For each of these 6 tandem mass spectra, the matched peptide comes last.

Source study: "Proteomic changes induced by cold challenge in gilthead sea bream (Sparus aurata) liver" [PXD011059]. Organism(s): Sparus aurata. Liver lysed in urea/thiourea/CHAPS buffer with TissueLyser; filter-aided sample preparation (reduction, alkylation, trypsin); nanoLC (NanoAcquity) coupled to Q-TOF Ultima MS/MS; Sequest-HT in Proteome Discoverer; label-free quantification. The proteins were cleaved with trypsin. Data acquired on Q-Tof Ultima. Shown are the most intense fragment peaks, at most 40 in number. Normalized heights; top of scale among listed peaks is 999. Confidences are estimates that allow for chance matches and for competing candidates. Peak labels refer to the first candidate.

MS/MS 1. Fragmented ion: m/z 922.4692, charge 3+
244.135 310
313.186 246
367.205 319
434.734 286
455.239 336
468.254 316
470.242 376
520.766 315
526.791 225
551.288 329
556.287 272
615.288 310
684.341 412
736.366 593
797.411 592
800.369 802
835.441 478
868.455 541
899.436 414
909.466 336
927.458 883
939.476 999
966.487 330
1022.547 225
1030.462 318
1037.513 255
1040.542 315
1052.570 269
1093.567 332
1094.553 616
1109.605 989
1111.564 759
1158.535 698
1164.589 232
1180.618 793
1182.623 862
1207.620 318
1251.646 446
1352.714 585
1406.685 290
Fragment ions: 367.205 (y3+) | 468.254 (y4+) | 615.288 (y5+) | 800.369 (y7+) | 899.436 (y8+) | 1030.462 (y9+) | 1158.535 (y11+) | 244.135 (b3+) | 927.458 (b12+) | 1040.542 (b13+) | 1111.564 (b14+) | 1182.623 (b15+) | 1352.714 (b17+) | 551.288 (y5-CH4SO+) | 736.366 (y7-CH4SO+) | 835.441 (y8-CH4SO+) | 1037.513 (y10-CH4SO+) | 1207.620 (y12-CH4SO+) | 909.466 (b12-H2O+) | 1022.547 (b13-H2O+) | 1093.567 (b14-H2O+) | 1164.589 (b15-H2O+)
Best match: TAAPGGGSVSAAIAALGAALGAMVGQM[Oxidation]TYGK
Confidence: 90%
Error: -1.1 ppm; Explained intensity: 55%; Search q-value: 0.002; Protein match: Formimidoyltransferase-cyclodeaminase (FTCD, A0A671YZ77); Residues: 350-380; Species: Sparus aurata

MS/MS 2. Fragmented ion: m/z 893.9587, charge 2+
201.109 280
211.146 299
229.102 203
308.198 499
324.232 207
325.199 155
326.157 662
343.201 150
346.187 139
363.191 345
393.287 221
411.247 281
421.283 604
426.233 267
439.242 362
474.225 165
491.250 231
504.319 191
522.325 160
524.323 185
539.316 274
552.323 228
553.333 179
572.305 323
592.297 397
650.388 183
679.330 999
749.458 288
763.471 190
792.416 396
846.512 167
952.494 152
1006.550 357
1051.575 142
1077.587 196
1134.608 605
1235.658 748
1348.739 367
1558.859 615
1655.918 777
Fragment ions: 363.191 (y3+) | 491.250 (y4+) | 592.297 (y5+) | 679.330 (y6+) | 792.416 (y7+) | 1006.550 (y9+) | 1077.587 (y10+) | 1134.608 (y11+) | 1235.658 (y12+) | 1348.739 (y13+) | 229.102 (b2+) | 326.157 (b3+) | 439.242 (b4+) | 552.323 (b5+) | 474.225 (y4-NH3+) | 201.109 (a2+) | 411.247 (a4+) | 211.146 (internal PL) | 308.198 (internal PPL) | 324.232 (internal PLL) | 343.201 (internal LTGA) | 421.283 (internal PPLL)
Best match: MPPLLTGALTISTQSEK
Confidence: 99%
Error: -29.0 ppm; Explained intensity: 65%; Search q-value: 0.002; Protein match: Ependymin-2-like (LOC115590600, A0A671U347); Residues: 24-40; Species: Sparus aurata

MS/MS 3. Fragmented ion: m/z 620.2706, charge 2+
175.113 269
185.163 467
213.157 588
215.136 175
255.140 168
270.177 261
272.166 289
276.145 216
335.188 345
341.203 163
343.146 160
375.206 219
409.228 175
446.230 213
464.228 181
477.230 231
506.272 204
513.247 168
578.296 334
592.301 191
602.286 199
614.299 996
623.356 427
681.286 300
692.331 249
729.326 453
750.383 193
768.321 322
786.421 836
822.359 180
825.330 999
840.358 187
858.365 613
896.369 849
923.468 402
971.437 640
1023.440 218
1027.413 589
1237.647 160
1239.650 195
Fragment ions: 335.188 (y3+) | 464.228 (y4+) | 681.286 (y6+) | 768.321 (y7+) | 825.330 (y8+) | 896.369 (y9+) | 1027.413 (y10+) | 213.157 (b2+) | 185.163 (a2+)
Best match: LVMAGSGC[Carbamidomethyl]ESTK
Confidence: 99%
Error: -29.7 ppm; Explained intensity: 33%; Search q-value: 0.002; Protein match: 4-hydroxy-2-oxoglutarate aldolase, mitochondrial (HOGA1, A0A671WT36); Residues: 106-117; Species: Sparus aurata

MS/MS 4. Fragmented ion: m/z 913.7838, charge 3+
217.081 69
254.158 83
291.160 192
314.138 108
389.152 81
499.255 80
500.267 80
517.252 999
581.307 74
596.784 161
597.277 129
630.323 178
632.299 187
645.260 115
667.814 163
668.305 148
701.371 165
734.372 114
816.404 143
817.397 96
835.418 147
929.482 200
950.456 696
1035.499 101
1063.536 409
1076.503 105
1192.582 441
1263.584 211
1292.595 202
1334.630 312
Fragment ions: 291.160 (y3+) | 517.252 (y5+) | 701.371 (y7+) | 816.404 (y8+) | 929.482 (y9+) | 254.158 (b2+) | 950.456 (b8+) | 1063.536 (b9+) | 1192.582 (b10+)
Best match: RPFVSFTDLEAAISEFIDALPESGK
Confidence: 90%
Error: -18.5 ppm; Explained intensity: 54%; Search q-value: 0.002; Protein match: 2-oxo-4-hydroxy-4-carboxy-5-ureidoimidazoline decarboxylase (urad, A0A671TX04); Residues: 36-60; Species: Sparus aurata

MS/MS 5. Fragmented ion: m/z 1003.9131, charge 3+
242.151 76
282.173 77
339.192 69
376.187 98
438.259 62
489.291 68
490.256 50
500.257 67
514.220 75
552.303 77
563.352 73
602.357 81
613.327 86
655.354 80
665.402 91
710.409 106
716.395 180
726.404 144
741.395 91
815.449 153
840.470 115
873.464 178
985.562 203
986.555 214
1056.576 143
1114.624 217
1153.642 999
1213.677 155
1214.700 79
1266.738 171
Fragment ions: 376.187 (y4+) | 602.357 (y6+) | 716.395 (y7+) | 815.449 (y8+) | 985.562 (y10+) | 1153.642 (y12+) | 1266.738 (y13+) | 726.404 (b7+) | 873.464 (b8+) | 986.555 (b9+) | 1114.624 (b10+) | 1213.677 (b11+) | 552.303 (internal PAGLVN)
Best match: YPLPALAFIQVLQSSDLPAGLVNIISGGR
Confidence: 90%
Error: +15.8 ppm; Explained intensity: 67%; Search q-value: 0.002; Protein match: Aldehyde dehydrogenase 16 family, member A1 (aldh16a1, A0A671X9Q7); Residues: 689-717; Species: Sparus aurata

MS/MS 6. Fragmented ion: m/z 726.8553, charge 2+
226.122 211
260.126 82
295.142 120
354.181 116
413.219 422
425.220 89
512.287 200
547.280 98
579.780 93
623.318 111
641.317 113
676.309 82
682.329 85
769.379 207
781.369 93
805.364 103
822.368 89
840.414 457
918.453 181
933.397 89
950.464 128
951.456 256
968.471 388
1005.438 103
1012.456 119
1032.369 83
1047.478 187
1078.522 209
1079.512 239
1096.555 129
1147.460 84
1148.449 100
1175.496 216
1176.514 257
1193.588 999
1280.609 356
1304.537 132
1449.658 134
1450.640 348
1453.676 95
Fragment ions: 413.219 (y3+) | 512.287 (y4+) | 641.317 (y5+) | 769.379 (y6+) | 840.414 (y7+) | 968.471 (y8+) | 1096.555 (y9+) | 1193.588 (y10+) | 1280.609 (y11+) | 260.126 (b3+) | 623.318 (y5-H2O+) | 950.464 (y8-H2O+) | 951.456 (y8-NH3+) | 1078.522 (y9-H2O+) | 1079.512 (y9-NH3+)
Best match: TASPQQAQEVHEK
Confidence: 99%
Error: -3.0 ppm; Explained intensity: 57%; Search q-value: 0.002; Protein match: Triosephosphate isomerase (TPI1, A0A671Y7U2); Residues: 165-177; Species: Sparus aurata